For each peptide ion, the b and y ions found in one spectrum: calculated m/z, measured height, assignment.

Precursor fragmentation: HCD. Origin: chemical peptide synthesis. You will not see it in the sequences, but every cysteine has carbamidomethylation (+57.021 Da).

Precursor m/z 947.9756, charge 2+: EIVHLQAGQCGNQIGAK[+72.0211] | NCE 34
110.071 [13] <imm. H> / 219.134 [100] <y1> /
243.134 [7] <b2> / 290.171 [36] <y2> /
342.202 [4] <b3> / 347.193 [39] <y3> /
460.277 [11] <y4> / 479.261 [33] <b4> /
592.345 [22] <b5> / 720.404 [23] <b6> /
791.441 [19] <b7> / 848.462 [7] <b8> /
976.521 [20] <b9> / 1193.573 [7] <b11> /
1605.780 [7] <b15>

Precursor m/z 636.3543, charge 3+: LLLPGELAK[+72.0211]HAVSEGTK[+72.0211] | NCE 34
110.071 [4] <y1++> / 227.175 [99] <b2> /
340.259 [4] <b3> / 437.312 [1] <b4> /
450.725 [5] <y8++> / 506.246 [7] <y4> /
550.783 [4] <y9++> / 586.301 [4] <y10++> /
593.278 [28] <y5> / 642.843 [9] <y11++> /
692.346 [16] <y6> / 707.365 [7] <y12++> /
735.875 [26] <y13++> / 763.383 [27] <y7> /
784.402 [100] <y14++> / 840.944 [12] <y15++> /
897.486 [1] <y16++> / 900.442 [37] <y8> /
1100.558 [20] <y9> / 1171.595 [18] <y10> /
1284.679 [7] <y11> / 1413.722 [1] <y12> /
1470.743 [5] <y13> / 1567.796 [1] <y14>

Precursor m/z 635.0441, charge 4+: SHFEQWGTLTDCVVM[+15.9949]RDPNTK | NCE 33
147.113 [17] <y1> / 225.098 [59] <b2> /
248.160 [15] <y2> / 315.138 [1] <b5++> /
362.203 [5] <y3> / 372.167 [25] <b3> /
408.177 [3] <b6++> / 436.688 [2] <b7++> /
439.213 [1] <y7++> / 459.256 [100] <y4> /
487.212 [4] <b8++> / 488.748 [3] <y8++> /
501.209 [21] <b4> / 538.282 [3] <y9++> /
574.283 [3] <y5> / 629.268 [51] <b5> /
730.384 [6] <y6> / 815.347 [9] <b6> /
861.911 [12] <y15++> / 872.369 [12] <b7> /
877.420 [6] <y7> / 973.416 [9] <b8> /
976.488 [9] <y8> / 1075.556 [2] <y9>

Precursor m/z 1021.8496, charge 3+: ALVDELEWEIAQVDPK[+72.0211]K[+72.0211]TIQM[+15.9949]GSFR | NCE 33
175.119 [67] <y1> / 185.128 [35] <b2> /
399.224 [22] <b4> / 466.241 [23] <y4> /
613.276 [32] <y5> / 726.879 [100] <y11++> /
741.335 [48] <y6> / 770.393 [25] <b7> /
955.467 [61] <y8> / 956.472 [43] <b8> /
1085.515 [27] <b9> / 1155.583 [43] <y9> /
1452.752 [45] <y11>

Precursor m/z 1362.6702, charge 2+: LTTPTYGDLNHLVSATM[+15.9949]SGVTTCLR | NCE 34
175.119 [100] <y1> / 1106.030 [79] <y20++> /
1213.585 [74] <b11> / 1326.669 [60] <b12> /
1425.737 [50] <b13> / 1512.769 [42] <b14>

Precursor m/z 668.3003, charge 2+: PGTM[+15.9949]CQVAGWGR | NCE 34
155.081 [33] <b2> / 175.119 [38] <y1> /
232.140 [33] <y2> / 256.129 [31] <b3> /
403.165 [16] <b4> / 418.220 [14] <y3> /
475.241 [60] <y4> / 546.278 [100] <y5> /
645.347 [63] <y6> / 773.405 [47] <y7> /
918.381 [4] <b9>

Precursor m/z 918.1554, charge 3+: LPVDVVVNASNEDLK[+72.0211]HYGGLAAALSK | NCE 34
147.113 [52] <y1> / 211.144 [95] <b2> /
234.145 [83] <y2> / 310.213 [33] <b3> /
347.229 [39] <y3> / 418.266 [52] <y4> /
425.239 [100] <b4> / 489.303 [35] <y5> /
524.308 [58] <b5> / 544.298 [14] <y11++> /
560.340 [30] <y6> / 623.376 [45] <b6> /
644.356 [10] <y12++> / 722.445 [18] <b7> /
730.446 [12] <y8> / 787.467 [73] <y9> /
879.955 [8] <y16++> / 923.471 [32] <y17++> /
950.531 [70] <y10> / 958.989 [35] <y18++> /
1016.011 [53] <y19++> / 1040.521 [13] <b19++> /
1065.545 [45] <y20++> / 1087.589 [95] <y11> /
1115.079 [17] <y21++> / 1164.613 [10] <y22++> /
1222.127 [14] <y23++> / 1287.706 [32] <y12> /
1400.790 [20] <y13> / 1515.817 [18] <y14> /
1758.902 [11] <y16>

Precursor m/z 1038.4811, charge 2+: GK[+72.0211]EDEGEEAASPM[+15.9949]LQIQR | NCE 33
175.119 [91] <y1> / 258.145 [88] <b2> /
303.178 [33] <y2> / 416.262 [51] <y3> /
544.320 [38] <y4> / 901.492 [100] <y7> /
988.524 [76] <y8> / 1059.562 [62] <y9> /
1259.641 [43] <y11> / 1445.705 [32] <y13>

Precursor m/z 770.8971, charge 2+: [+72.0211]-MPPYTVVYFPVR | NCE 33
175.119 [17] <y1> / 204.069 [2] <b1> /
301.122 [7] <b2> / 371.240 [10] <y3> /
398.174 [1] <b3> / 440.258 [1] <y7++> /
518.309 [11] <y4> / 620.840 [7] <y10++> /
669.366 [100] <y11++> / 681.372 [24] <y5> /
780.440 [34] <y6> / 879.509 [24] <y7> /
980.556 [37] <y8> / 1143.620 [24] <y9> /
1240.672 [67] <y10> / 1337.725 [10] <y11>

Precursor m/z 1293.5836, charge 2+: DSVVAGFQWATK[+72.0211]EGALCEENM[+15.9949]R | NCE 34
175.119 [43] <y1> / 203.066 [14] <b2> /
302.135 [100] <b3> / 401.203 [65] <b4> /
436.197 [30] <y3> / 529.262 [35] <b6> /
565.240 [24] <y4> / 676.330 [20] <b7> /
694.282 [33] <y5> / 804.389 [19] <b8> /
990.468 [22] <b9>

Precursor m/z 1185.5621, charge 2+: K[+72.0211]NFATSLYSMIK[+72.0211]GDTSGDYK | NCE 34
147.113 [26] <y1> / 310.176 [57] <y2> /
315.166 [100] <b2> / 462.235 [81] <b3> /
533.272 [26] <b4> / 569.257 [47] <y5> /
670.304 [37] <y6> / 842.353 [75] <y8> /
1042.469 [67] <y9> / 1373.625 [32] <y12>

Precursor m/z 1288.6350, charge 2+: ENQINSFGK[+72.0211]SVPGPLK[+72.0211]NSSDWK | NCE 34
244.093 [3] <b2> / 333.192 [8] <y2> /
372.151 [14] <b3> / 535.251 [3] <y4> /
736.326 [15] <y6> / 936.442 [8] <y7> /
1146.579 [10] <y9> / 1203.600 [6] <y10> /
1300.653 [100] <y11> / 1399.722 [6] <y12> /
1486.754 [6] <y13>

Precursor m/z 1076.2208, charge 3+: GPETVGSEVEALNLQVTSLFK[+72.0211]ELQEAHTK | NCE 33
147.113 [65] <y1> / 155.081 [88] <b2> /
248.160 [23] <y2> / 284.124 [89] <b3> /
357.182 [26] <y6++> / 385.172 [41] <b4> /
385.219 [40] <y3> / 456.257 [79] <y4> /
484.240 [16] <b5> / 585.299 [64] <y5> /
628.294 [23] <b7> / 708.380 [28] <y11++> /
713.358 [42] <y6> / 757.336 [16] <b8> /
826.442 [73] <y7> / 955.484 [74] <y8> /
985.447 [16] <b10> / 1056.484 [47] <b11> /
1155.600 [82] <y9> / 1169.568 [18] <b12> /
1302.669 [100] <y10> / 1321.682 [50] <b24++> /
1415.753 [47] <y11> / 1502.785 [54] <y12> /
1603.833 [79] <y13> / 1702.901 [28] <y14> /
1830.960 [18] <y15> / 1944.044 [14] <y16>

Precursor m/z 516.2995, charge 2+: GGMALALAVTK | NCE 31
115.050 [20] <b2> / 147.113 [61] <y1> /
246.091 [100] <b3> / 248.160 [56] <y2> /
317.128 [34] <b4> / 347.229 [73] <y3> /
418.266 [59] <y4> / 531.350 [24] <y5> /
602.387 [97] <y6> / 614.333 [6] <b7> /
685.370 [29] <b8> / 715.471 [58] <y7> /
784.439 [2] <b9> / 786.508 [54] <y8> /
917.549 [3] <y9>